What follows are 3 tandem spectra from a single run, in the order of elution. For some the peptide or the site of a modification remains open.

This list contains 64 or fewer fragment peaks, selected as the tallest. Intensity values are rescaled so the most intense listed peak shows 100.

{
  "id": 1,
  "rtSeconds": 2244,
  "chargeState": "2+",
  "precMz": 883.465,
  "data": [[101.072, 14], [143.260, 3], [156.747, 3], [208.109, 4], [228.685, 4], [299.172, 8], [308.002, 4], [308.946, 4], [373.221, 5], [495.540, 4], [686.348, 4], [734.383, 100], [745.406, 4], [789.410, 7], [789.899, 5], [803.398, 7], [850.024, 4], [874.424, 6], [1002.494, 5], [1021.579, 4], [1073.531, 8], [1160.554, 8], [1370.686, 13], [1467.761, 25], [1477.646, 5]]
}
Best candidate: VAQPPLSAQATGSGQPTR, probable
Matched intensity: 81%
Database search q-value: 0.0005
Protein's organism: Homo sapiens
Residues whose order the peaks leave open: V1-Q3, P5-L6, T11-Q15, P16-R18
Peak identities:
373.221	y3
803.398	y8
874.424	y9
1002.494	y10
1073.531	y11
1160.554	y12
1370.686	y14
1467.761	y15
734.383	y15^2+
299.172	b3
789.410	y16-H2O^2+
789.899	y16-NH3^2+
101.072	Q immonium

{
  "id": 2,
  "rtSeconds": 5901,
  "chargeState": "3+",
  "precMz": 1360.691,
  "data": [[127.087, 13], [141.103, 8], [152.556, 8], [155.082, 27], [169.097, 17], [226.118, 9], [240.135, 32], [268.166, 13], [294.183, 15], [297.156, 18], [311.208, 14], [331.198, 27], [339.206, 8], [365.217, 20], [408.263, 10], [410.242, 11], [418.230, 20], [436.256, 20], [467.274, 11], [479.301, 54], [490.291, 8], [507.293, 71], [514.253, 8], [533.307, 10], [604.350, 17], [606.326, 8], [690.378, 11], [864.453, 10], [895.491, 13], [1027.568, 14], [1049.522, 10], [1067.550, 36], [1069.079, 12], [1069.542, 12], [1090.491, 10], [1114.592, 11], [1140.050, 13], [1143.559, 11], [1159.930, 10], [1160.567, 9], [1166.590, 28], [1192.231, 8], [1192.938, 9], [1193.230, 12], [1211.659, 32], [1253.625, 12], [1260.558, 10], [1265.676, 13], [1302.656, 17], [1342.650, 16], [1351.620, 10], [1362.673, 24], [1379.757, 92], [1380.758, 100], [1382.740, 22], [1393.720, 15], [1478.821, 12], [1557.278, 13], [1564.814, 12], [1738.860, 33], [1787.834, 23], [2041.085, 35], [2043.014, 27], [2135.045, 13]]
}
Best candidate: no peptide assigned

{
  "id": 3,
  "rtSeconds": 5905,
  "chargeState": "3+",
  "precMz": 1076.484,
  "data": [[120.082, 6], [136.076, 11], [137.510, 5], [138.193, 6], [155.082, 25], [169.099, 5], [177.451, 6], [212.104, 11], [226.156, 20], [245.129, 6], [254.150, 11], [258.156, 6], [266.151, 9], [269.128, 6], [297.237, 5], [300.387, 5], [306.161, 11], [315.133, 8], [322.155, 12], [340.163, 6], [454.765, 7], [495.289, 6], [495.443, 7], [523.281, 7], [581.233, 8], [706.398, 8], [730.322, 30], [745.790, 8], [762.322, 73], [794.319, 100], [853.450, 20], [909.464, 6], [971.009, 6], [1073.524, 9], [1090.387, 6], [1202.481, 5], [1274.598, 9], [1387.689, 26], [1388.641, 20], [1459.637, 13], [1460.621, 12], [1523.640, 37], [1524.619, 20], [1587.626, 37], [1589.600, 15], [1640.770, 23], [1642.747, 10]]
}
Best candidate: FPPLGGGGGIGYEANPGVPPATMSGSMM[Oxidation]GSDM[Oxidation]R, uncertain or FPPLGGGGGIGYEANPGVPPATMSGSM[Oxidation]MGSDM[Oxidation]R, outside chance or FPPLGGGGGIGYEANPGVPPATM[Oxidation]SGSMMGSDM[Oxidation]R, outside chance
Same sequence; the site is what is uncertain.
Protein's organism: Homo sapiens
Peak identities (best match):
322.155	y2
581.233	y5
1090.387	y10
745.790	y14^2+
1587.626	y15
794.319	y15^2+
245.129	b2
853.450	b10
1073.524	b12
258.156	y2-CH4SO
762.322	y15-CH4SO^2+
254.150	PGV internal
266.151	PPA internal
340.163	ANPG internal
120.082	F immonium
136.076	Y immonium

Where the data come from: Organism(s): Homo sapiens. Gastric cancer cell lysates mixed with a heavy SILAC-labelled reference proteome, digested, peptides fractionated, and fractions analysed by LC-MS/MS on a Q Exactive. The sample: strain: MKN-74; material: cells; health: stomach cancer; fraction: fraction 7. Proteolysis was carried out with trypsin. The peptide ions were fragmented by HCD; the mass spectrometer was Q Exactive.